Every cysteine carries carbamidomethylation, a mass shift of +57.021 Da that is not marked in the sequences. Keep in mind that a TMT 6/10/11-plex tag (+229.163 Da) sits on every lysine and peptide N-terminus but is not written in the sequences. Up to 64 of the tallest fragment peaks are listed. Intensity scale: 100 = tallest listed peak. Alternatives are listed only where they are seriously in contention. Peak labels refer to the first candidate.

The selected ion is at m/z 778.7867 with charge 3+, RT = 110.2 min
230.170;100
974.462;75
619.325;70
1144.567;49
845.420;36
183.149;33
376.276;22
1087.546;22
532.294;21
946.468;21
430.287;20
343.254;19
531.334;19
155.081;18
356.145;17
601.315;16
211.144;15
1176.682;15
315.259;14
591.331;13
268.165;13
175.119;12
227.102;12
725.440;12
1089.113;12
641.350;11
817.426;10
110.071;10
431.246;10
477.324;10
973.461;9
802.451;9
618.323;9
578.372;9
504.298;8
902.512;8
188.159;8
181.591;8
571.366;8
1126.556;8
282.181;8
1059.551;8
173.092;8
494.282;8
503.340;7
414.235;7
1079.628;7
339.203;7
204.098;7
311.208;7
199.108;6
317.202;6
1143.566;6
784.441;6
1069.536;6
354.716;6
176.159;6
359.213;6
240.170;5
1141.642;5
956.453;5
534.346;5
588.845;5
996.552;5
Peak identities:
  230.17 whole tag
  376.28 y1+
  430.29 b2+
  343.25 b1+
  531.33 b3+
  1176.68 y9+
  315.26 a1+
  725.44 y4+
  477.32 y2+
  802.45 b6+
  578.37 y3+
  902.51 y15++
  503.34 a3+
  1079.63 y8+
  784.44 b6-H2O+
  1141.64 b9-NH3+
  588.85 y9++
  996.55 y17++
Sequences that fit: {"LSTPSSVTRPPGTVFTTK": 0.99}
Modifications: only the fixed ones; Chemical formula: C99[13C]8H178N24[15N]2O31; Cleavages seen: 10 of 17; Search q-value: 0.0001; Order not fixed by the main ion series: P4-S6, V7-R9, P11-V14

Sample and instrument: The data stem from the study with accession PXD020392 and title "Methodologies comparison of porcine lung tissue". Taxonomy: Sus scrofa domesticus. Sample conditions: material: lung tissue; tmt mix: control and hydrogen sulfide inhalation lung samples; fraction: fraction 4. Peptides were produced with trypsin as the protease. Mass spectrometer Orbitrap Fusion Lumos, fragmentation HCD.